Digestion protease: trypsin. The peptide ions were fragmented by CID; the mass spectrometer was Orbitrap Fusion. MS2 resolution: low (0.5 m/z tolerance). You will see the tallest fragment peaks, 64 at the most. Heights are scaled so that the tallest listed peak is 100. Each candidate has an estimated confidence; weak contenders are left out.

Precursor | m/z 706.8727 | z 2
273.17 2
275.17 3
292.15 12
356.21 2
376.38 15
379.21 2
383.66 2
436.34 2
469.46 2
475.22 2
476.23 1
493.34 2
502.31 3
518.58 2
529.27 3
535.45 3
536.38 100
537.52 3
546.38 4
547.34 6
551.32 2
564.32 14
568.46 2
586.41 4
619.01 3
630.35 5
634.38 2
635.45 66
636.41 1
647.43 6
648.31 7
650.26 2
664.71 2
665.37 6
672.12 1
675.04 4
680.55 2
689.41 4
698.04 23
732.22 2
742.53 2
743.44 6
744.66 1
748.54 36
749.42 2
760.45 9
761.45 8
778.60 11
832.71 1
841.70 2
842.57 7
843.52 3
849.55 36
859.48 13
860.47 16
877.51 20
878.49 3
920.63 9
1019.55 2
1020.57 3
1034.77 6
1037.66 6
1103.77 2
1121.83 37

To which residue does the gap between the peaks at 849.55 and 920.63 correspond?
The interval measures 71.08 and matches alanine (A), residue mass 71.04.

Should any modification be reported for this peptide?
Yes, the following: carbamidomethylation on C9 and a TMT 6/10/11-plex tag on K10.

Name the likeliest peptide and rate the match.
YQSNATLVC[Carbamidomethyl]K[TMT6plex]
ID confidence: confident

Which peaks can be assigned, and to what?
376.38: y1 +K[TMT6plex], 536.38: y2 +C[Carbamidomethyl], 635.45: y3 +V, 748.54: y4 +L, 849.55: y5 +T, 920.63: y6 +A, 1034.77: y7 +N, 1121.83: y8 +S, 292.15: b2 +YQ, 493.34: b4 +SN, 564.32: b5 +A, 665.37: b6 +T, 778.60: b7 +L, 877.51: b8 +V, 1037.66: b9 +C[Carbamidomethyl], 1103.77: y8-H2O, 275.17: b2-NH3, 546.38: b5-H2O, 547.34: b5-NH3, 647.43: b6-H2O, 648.31: b6-NH3, 760.45: b7-H2O, 859.48: b8-H2O, 860.47: b8-NH3, 1020.57: b9-NH3, 698.04: parent-H2O++, 537.52: y2 iso1, 636.41: y3 iso1, 749.42: y4 iso1, 878.49: b8 iso1

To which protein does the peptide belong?
Titin (Ttn, A2ASS6), residues 32730 to 32739.

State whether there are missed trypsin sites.
There are none.

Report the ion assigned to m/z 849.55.
Peak at m/z 849.55, assigned y5: the last 5 residues (TLVCK), charge 1+.

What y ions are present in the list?
y1, y2, y3, y4, y5, y6, y7 and y8.